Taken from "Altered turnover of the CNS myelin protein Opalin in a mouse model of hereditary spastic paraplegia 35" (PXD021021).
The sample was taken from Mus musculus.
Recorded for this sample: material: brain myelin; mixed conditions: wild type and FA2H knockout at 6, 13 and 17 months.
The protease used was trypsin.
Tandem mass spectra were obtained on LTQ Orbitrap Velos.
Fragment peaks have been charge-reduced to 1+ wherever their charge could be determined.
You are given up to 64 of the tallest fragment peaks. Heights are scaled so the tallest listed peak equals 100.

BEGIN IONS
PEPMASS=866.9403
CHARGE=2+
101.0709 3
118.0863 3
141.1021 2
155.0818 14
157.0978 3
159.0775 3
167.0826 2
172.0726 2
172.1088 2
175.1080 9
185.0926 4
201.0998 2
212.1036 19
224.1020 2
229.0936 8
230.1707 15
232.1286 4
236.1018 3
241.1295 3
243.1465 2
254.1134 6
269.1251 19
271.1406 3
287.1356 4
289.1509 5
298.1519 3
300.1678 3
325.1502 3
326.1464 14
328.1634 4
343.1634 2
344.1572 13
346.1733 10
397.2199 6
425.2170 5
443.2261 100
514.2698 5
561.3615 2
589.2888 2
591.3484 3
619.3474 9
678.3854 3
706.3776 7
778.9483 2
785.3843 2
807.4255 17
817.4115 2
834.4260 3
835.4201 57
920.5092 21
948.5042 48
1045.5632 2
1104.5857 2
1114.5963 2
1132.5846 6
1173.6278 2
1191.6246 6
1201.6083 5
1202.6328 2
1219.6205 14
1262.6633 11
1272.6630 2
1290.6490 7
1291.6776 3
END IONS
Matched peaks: y1 at 118.0863; y2 at 175.1080; y3 at 232.1286; y4 at 289.1509; y5 at 346.1733; y6 at 443.2261; y10 at 785.3843; b3 at 619.3474; b4 at 706.3776; b5 at 835.4201; b6 at 948.5042; b7 at 1045.5632; b8 at 1132.5846; b9 at 1219.6205; b10 at 1290.6490; y2-H2O at 157.0978; y4-H2O at 271.1406; b5-H2O at 817.4115; b9-H2O at 1201.6083; a3 at 591.3484; a4 at 678.3854; a5 at 807.4255; a6 at 920.5092; a9 at 1191.6246; a10 at 1262.6633; internal-PG at 155.0818; internal-SA at 159.0775; internal-PS-H2O at 167.0826; internal-GGG at 172.0726; internal-PS at 185.0926; internal-PGG at 212.1036; internal-GGGG at 229.0936; internal-PGGG at 269.1251; internal-PGGGG at 326.1464; internal-PSSA at 343.1634; cleaved tag at 230.1707
Ranking:
- SC(pam)K(tmt)SELPSSAPGGGGV 0.99
Modified residues: propionamide on C2 and a TMT 6/10/11-plex tag on K3
Monoisotopic mass: 1731.8664 Da
Bond coverage: 13 of 15
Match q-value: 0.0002
Source protein: FXYD domain-containing ion transport regulator 7 (Fxyd7, P59648)
Protein positions: 65-80
Order not fixed by the main ion series: S1-K3